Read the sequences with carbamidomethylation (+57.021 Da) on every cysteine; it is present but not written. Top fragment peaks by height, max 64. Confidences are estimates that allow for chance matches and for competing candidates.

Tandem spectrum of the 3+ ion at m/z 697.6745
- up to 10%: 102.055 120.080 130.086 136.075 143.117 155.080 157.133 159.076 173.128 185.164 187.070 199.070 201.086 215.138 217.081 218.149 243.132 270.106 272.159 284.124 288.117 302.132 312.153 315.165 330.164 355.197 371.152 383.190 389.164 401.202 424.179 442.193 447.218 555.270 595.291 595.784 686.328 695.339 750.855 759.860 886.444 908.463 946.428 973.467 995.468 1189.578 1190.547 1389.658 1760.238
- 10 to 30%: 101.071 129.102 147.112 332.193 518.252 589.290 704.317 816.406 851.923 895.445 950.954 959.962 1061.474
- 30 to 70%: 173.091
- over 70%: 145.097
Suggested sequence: TAESALESLKDEIDAAN(deam)NAK
Posterior probability: 0.95
Next best: none in contention
Mods: deamidation on N17 | Formula: C86H143N23O37 | Intensity explained: 89% | Bonds covered: 17 of 19 | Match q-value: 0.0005
Fragment annotation: 145.10 is a2, 173.09 is b2, 129.10 is y1-H2O, 959.96 is y18++, 704.32 is y7, 895.45 is y17++, 1061.47 is y10, 589.29 is y6, 147.11 is y1, 816.41 is y15++, 851.92 is y16++, 518.25 is y5, 332.19 is y3, 950.95 is y18-H2O++, 595.29 is y11++, 759.86 is y14++, 750.86 is y14-H2O++, 1189.58 is y11, 302.13 is b3, 447.22 is y4, 218.15 is y2, 102.06 is immonium E, 695.34 is y13++, 1389.66 is y13, 270.11 is internal AES-H2O, 288.12 is internal AES, 201.09 is internal AE, 243.13 is internal LE, 946.43 is y9, 995.47 is y19++, 315.17 is y3-NH3, 130.09 is y1-NH3, 159.08 is internal SA, 401.20 is internal ESAL, 217.08 is internal ES, 312.15 is internal LES-H2O, 155.08 is b2-H2O, 442.19 is b5-H2O, 284.12 is b3-H2O, 330.16 is internal LES, 272.16 is internal SAL, 886.44 is y17-H2O++, 199.07 is internal ES-H2O, 215.14 is internal LE-CO, 555.27 is b6-H2O, 686.33 is y13-H2O++, 389.16 is b4, 371.15 is b4-H2O, 187.07 is internal DA

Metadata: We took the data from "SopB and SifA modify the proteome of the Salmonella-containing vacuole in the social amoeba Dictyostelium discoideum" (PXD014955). Species in the dataset: Dictyostelium discoideum and Salmonella enterica subsp. enterica serovar Typhimurium str. 14028S. Experimental condition: fraction: gel slice 2. Protease: trypsin. MS/MS on Q Exactive, fragmentation by HCD.